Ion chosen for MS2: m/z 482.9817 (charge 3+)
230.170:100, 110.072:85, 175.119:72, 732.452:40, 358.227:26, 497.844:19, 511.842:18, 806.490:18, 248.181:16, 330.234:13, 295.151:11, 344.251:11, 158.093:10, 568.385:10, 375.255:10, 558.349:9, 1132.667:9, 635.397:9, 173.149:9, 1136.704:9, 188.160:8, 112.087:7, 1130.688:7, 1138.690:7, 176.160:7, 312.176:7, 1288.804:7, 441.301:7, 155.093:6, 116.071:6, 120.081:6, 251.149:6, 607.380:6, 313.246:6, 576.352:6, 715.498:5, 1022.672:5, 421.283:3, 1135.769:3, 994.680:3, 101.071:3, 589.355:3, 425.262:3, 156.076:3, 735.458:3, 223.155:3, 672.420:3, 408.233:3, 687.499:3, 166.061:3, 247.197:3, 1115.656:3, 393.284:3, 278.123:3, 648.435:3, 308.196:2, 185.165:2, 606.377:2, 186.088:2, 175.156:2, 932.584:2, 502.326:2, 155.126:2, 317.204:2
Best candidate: [TMT6plex]-QK[TMT6plex]PPIIHR
Probability: 98%
PTMs: a TMT 6/10/11-plex tag on the N-terminus and a TMT 6/10/11-plex tag on K2
Molecular formula: C61[13C]8H117N17[15N]2O14
Monoisotopic mass: 1445.9236 Da
Share of listed intensity explained: 66%
Bonds covered: 6 of 7
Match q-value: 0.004
Source protein: Cyclin-G-associated kinase (GAK, O14976)
Species: Homo sapiens
Stretches of unproven order: P4-I5
Peak assignments:
y1: 175.12
y2: 312.18
y3: 425.26
y5: 635.40
y6: 732.45
b1: 358.23
b2: 715.50
b5: 1022.67
b5++: 511.84
b6: 1135.77
b6++: 568.39
y1-NH3: 158.09
y2-NH3: 295.15
y3-NH3: 408.23
a1: 330.23
a2: 687.50
a5: 994.68
IH-CO internal: 223.16
IH internal: 251.15
PPI internal: 308.20
PPII internal: 421.28
Imm-Q: 101.07
Imm-H: 110.07
Imm-R-NH3: 112.09
intact tag: 230.17

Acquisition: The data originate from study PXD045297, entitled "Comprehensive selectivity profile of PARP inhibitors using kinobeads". The sample was obtained from Homo sapiens. The sample: material: lysate mix of HEK293, K-562, HepG2 cells and placenta; method: kinobeads pull-down, TMT labelled. Proteolysis was carried out with trypsin.